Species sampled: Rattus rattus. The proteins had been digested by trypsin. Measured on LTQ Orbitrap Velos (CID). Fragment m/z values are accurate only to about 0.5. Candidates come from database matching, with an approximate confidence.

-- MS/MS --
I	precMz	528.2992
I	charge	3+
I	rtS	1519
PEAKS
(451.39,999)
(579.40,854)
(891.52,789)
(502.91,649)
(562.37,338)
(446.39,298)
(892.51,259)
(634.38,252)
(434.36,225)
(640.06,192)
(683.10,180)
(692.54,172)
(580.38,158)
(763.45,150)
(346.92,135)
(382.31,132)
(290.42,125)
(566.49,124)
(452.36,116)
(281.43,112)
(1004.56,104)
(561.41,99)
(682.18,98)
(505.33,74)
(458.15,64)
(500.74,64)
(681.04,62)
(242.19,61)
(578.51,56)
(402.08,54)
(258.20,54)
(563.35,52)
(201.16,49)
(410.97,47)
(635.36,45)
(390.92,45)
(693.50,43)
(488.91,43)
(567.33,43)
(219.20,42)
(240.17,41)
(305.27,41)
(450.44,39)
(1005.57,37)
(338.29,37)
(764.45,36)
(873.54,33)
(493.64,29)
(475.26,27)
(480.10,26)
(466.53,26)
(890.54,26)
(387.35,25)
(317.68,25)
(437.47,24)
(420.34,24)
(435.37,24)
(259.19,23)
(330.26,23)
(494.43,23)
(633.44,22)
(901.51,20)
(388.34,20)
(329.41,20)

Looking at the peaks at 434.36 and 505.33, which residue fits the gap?
With a residue mass of 71.04, alanine (A) matches the gap of 70.97.

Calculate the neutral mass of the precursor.
1581.876 Da = 3 × (m/z − 1.00728).

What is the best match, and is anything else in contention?
[iTRAQ8plex]-EAEEQLQK[iTRAQ8plex] [very high, 99%]

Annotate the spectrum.
290.42 y2²⁺ | 346.92 y3²⁺ | 382.31 b4²⁺ | 410.97 y4²⁺ | 434.36 b1 | 435.37 b1 iso1 | 446.39 b5²⁺ | 451.39 y1 | 452.36 y1 iso1 | 475.26 y5²⁺ | 502.91 b6²⁺ | 505.33 b2 | 561.41 y2-H2O | 562.37 y2-NH3 | 563.35 y2-NH3 iso1 | 566.49 y7-H2O²⁺ | 579.40 y2 | 580.38 y2 iso1 | 634.38 b3 | 635.36 b3 iso1 | 692.54 y3 | 693.50 y3 iso1 | 763.45 b4 | 764.45 b4 iso1 | 873.54 b5-H2O | 891.52 b5 | 892.51 b5 iso1 | 1004.56 b6 | 1005.57 b6 iso1

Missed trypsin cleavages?
No, none.

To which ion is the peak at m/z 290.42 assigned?
The ion observed at m/z 290.42 is y2²⁺. It represents the last 2 residues (QK), charge 2+.

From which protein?
Plectin (Plec, P30427, Rattus norvegicus), residues 873 to 880; number of other genes with the same peptide: 1.

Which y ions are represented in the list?
y1, y2, y3, y4 and y5.